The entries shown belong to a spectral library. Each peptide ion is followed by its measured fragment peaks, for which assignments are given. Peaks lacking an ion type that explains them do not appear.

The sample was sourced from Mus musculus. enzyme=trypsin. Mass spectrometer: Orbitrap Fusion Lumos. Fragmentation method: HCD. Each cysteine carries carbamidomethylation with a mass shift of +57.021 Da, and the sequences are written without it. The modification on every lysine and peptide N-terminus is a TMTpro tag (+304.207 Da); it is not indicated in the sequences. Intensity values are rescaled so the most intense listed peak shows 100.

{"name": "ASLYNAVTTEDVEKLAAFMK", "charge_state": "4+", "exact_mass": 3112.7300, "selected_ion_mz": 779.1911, "data": {"102.055": [6, "imm. E"],"120.081": [21, "imm. F"],"136.076": [52, "imm. Y"],"278.114": [30, "YN internal"],"305.215": [34, "whole tag"],"346.124": [12, "TED internal"],"376.252": [16, "b1"],"447.172": [25, "TTED internal"],"451.320": [97, "y1"],"558.357": [13, "b3-H2O"],"562.352": [28, "EK internal"],"576.368": [100, "b3"],"582.361": [77, "y2"],"729.425": [73, "y3"],"739.430": [67, "b4"],"773.470": [20, "y8++"],"776.448": [17, "DVEK internal"],"800.464": [67, "y4"],"853.471": [43, "b5"],"871.503": [17, "y5"],"924.516": [70, "b6"],"995.568": [15, "y12++"],"1023.580": [60, "b7"],"1107.594": [14, "b8-NH3"]}}
Certainty: 99%

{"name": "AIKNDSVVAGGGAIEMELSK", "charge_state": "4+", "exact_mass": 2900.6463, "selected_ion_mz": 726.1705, "data": {"102.055": [4, "imm. E"],"104.053": [6, "imm. M"],"215.139": [3, "IE-CO internal"],"233.096": [7, "EM-CO internal"],"243.080": [4, "EM-H2O internal"],"243.109": [5, "AGGG internal"],"243.134": [7, "IE internal"],"261.091": [12, "EM internal"],"305.215": [5, "whole tag"],"374.175": [3, "IEM internal"],"376.252": [3, "b1"],"451.321": [53, "y1"],"461.324": [4, "b3++"],"489.337": [3, "b2"],"518.347": [3, "b4++"],"538.353": [85, "y2"],"575.859": [16, "b5++"],"610.370": [8, "b6-H2O++"],"619.371": [14, "b6++"],"651.438": [36, "y3"],"659.904": [7, "b7-H2O++"],"668.909": [61, "b7++"],"718.444": [53, "b8++"],"753.962": [33, "b9++"],"762.469": [5, "y4-H2O"],"780.481": [15, "y4"],"782.473": [14, "b10++"],"810.984": [12, "b11++"],"839.494": [48, "b12++"],"866.503": [3, "b13-NH3++"],"875.013": [100, "b13++"],"911.522": [9, "y5"],"931.555": [18, "b14++"],"996.077": [25, "b15++"],"1040.562": [7, "y6"],"1150.702": [3, "b5"]}}
Certainty: 99%

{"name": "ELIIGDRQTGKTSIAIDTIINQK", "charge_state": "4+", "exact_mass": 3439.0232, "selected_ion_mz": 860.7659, "data": {"305.215": [14, "whole tag"],"406.263": [9, "a1"],"434.258": [9, "b1"],"451.320": [58, "y1"],"562.353": [11, "y2-NH3"],"579.379": [28, "y2"],"660.428": [12, "b3"],"676.395": [10, "y3-NH3"],"693.422": [73, "y3"],"707.756": [17, "b14+++"],"731.436": [24, "b15+++"],"769.131": [19, "b16+++"],"806.506": [47, "y4"],"807.472": [100, "b17+++"],"841.155": [91, "b18+++"],"856.515": [14, "prec-NH3++++"],"878.850": [39, "b19+++"],"916.546": [16, "b20+++"],"945.553": [8, "b6"],"954.556": [11, "b21+++"],"1020.641": [10, "y6"],"1061.126": [8, "b14++"],"1096.644": [12, "b15++"],"1210.707": [22, "b17++"],"1252.225": [10, "b18-H2O++"],"1261.230": [15, "b18++"]}}
Certainty: 99%

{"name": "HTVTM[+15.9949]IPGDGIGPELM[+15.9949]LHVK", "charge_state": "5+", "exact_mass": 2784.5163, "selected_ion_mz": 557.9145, "data": {"110.071": [33, "imm. H"],"270.109": [11, "PGD internal"],"284.125": [10, "GPE internal"],"305.215": [12, "whole tag"],"327.130": [22, "PGDG internal"],"344.228": [27, "y3++"],"400.772": [10, "y4++"],"429.588": [25, "y8+++"],"442.274": [11, "b1"],"451.321": [100, "y1"],"474.288": [16, "y5++"],"498.830": [20, "y6-CH4SO++"],"530.829": [25, "y6++"],"543.322": [10, "b2"],"550.389": [66, "y2"],"563.352": [14, "y7-CH4SO++"],"586.346": [17, "y7-H2O++"],"595.353": [29, "y7++"],"611.880": [18, "y8-CH4SO++"],"640.390": [32, "y9-CH4SO++"],"642.392": [15, "b3"],"643.878": [23, "y8++"],"672.389": [34, "y9++"],"687.448": [45, "y3"],"800.535": [14, "y4"],"939.563": [13, "b6-CH4SO"]}}
Certainty: 99%